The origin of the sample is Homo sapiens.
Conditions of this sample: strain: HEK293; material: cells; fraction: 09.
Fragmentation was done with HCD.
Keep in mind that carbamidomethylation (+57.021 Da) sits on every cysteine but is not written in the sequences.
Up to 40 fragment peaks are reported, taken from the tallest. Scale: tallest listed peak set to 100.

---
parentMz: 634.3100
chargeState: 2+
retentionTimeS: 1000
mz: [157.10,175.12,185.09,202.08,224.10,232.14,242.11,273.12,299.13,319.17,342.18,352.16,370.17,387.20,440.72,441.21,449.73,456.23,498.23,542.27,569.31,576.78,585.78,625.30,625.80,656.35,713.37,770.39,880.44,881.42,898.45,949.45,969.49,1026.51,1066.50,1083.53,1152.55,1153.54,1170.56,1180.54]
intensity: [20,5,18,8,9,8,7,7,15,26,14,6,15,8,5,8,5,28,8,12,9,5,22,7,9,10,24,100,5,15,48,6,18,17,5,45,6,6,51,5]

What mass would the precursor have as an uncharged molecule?
1266.605 Da = 2 × (m/z − 1.00728).

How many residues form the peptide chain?
The peptide has 14 residues.

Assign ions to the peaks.
y1 +R	175.12
y2 +G	232.14
y3 +S	319.17
y4 +H	456.23
y5 +I	569.31
y6 +S	656.35
y7 +G	713.37
y8 +G	770.39
y9 +Q	898.45
y9++	449.73
y10 +A	969.49
y11 +G	1026.51
y12 +G	1083.53
y12++	542.27
y13 +S	1170.56
y13++	585.78
b2 +PS	185.09
b3 +G	242.11
b4 +G	299.13
b5 +A	370.17
b6 +Q	498.23
b11	949.45
y9-H2O	880.44
y9-NH3	881.42
y9-H2O++	440.72
y9-NH3++	441.21
y12-NH3	1066.50
y13-H2O	1152.55
y13-NH3	1153.54
y13-H2O++	576.78
b3-H2O	224.10
b5-H2O	352.16
a2	157.10
a5	342.18
prec-H2O++	625.30
prec-NH3++	625.80
internal SGG	202.08
internal SGGA	273.12

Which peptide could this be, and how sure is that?
#1 PSGGAQGGSIHSGR (confidence 99%)

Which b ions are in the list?
b2, b3, b4, b5, b6 and b11.

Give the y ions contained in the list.
y1, y2, y3, y4, y5, y6, y7, y8, y9, y10, y11, y12 and y13.

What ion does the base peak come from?
m/z 770.39 is labelled y8, which refers to the last 8 residues (GGSIHSGR), charge 1+.